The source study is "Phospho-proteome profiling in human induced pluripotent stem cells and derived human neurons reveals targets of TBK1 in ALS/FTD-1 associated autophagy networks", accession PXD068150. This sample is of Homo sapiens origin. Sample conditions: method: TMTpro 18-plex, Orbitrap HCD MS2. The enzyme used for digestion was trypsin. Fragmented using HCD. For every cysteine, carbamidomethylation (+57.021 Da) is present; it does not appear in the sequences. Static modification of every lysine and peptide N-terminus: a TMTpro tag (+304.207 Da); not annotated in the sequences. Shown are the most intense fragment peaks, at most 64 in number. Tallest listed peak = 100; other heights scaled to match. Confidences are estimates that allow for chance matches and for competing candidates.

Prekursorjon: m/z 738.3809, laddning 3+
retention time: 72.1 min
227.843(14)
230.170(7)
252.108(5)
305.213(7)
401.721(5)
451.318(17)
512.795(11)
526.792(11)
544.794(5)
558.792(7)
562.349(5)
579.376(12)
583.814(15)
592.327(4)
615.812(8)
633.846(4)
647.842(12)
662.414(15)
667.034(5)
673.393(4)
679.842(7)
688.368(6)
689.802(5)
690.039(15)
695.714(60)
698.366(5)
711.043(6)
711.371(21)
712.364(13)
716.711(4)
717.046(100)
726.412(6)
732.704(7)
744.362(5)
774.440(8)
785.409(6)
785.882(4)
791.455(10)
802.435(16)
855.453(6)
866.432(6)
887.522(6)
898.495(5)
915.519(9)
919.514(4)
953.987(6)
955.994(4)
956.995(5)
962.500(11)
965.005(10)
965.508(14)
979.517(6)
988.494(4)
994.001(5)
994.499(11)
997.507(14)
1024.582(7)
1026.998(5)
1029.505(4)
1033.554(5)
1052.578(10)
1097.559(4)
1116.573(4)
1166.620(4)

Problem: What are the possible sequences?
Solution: RM(ox)EELHNQEM(ox)QK (0.99)

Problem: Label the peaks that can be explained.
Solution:
305.213,intact tag
451.318,y1
558.792,b6^2
562.349,y2-NH3
579.376,y2
615.812,b7^2
662.414,y3-CH4SO
673.393,b3-CH4SO
679.842,b8^2
717.046,precursor-CH4SO^3
726.412,y3
732.704,precursor-NH3^3
744.362,b9^2
791.455,y4-CH4SO
802.435,b4-CH4SO
855.453,y4
866.432,b4
915.519,b5-CH4SO
919.514,y5-CH4SO
965.508,y5-H2O
979.517,b5
1033.554,y6-CH4SO
1052.578,b6-CH4SO
1097.559,y6
1116.573,b6
1166.620,b7-CH4SO

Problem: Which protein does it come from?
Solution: Splicing factor, proline- and glutamine-rich (SFPQ, P23246), residues 548 to 559.

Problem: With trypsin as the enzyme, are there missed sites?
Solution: 1, C-terminal to R1.